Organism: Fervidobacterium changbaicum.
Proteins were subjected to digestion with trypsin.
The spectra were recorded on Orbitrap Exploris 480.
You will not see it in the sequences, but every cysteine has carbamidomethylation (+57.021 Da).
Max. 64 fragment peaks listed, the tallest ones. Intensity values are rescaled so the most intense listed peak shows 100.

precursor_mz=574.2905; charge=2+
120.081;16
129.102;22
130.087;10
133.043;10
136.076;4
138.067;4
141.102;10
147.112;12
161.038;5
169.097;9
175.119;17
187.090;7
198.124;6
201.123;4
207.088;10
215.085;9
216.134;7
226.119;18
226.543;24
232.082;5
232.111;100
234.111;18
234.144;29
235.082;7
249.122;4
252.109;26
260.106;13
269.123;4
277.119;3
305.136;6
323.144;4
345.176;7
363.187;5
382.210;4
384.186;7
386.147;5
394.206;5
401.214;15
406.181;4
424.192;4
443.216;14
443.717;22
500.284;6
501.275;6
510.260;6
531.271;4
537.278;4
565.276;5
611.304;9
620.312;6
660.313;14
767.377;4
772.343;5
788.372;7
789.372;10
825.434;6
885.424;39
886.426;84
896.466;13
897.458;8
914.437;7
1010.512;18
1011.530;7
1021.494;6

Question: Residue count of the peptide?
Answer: It has 10 residues.

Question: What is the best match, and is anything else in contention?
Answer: HNATITFESK
Match confidence: 0.99
Lower-ranked matches: -

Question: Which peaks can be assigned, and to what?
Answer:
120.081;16 [imm. F]
129.102;22 [y1-H2O]
130.087;10 [y1-NH3]
133.043;10 [none]
136.076;4 [none]
138.067;4 [none]
141.102;10 [none]
147.112;12 [y1]
161.038;5 [none]
169.097;9 [none]
175.119;17 [none]
187.090;7 [none]
198.124;6 [none]
201.123;4 [none]
207.088;10 [none]
215.085;9 [none]
216.134;7 [y2-H2O]
226.119;18 [none]
226.543;24 [none]
232.082;5 [none]
232.111;100 [none]
234.111;18 [none]
234.144;29 [y2]
235.082;7 [b2-NH3]
249.122;4 [none]
252.109;26 [b2]
260.106;13 [none]
269.123;4 [none]
277.119;3 [none]
305.136;6 [b3-H2O]
323.144;4 [b3]
345.176;7 [y3-H2O]
363.187;5 [y3]
382.210;4 [none]
384.186;7 [none]
386.147;5 [none]
394.206;5 [none]
401.214;15 [none]
406.181;4 [b4-H2O]
424.192;4 [b4]
443.216;14 [none]
443.717;22 [none]
500.284;6 [none]
501.275;6 [none]
510.260;6 [y4]
531.271;4 [none]
537.278;4 [b5]
565.276;5 [precursor-H2O++]
611.304;9 [y5]
620.312;6 [b6-H2O]
660.313;14 [none]
767.377;4 [b7-H2O]
772.343;5 [none]
788.372;7 [none]
789.372;10 [none]
825.434;6 [y7]
885.424;39 [none]
886.426;84 [none]
896.466;13 [y8]
897.458;8 [none]
914.437;7 [b8]
1010.512;18 [y9]
1011.530;7 [none]
1021.494;6 [none]

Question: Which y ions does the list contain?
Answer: y1, y2, y3, y4, y5, y7, y8 and y9.

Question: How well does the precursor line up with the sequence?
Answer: theoretical_mz=574.2907; error=-0.4 ppm.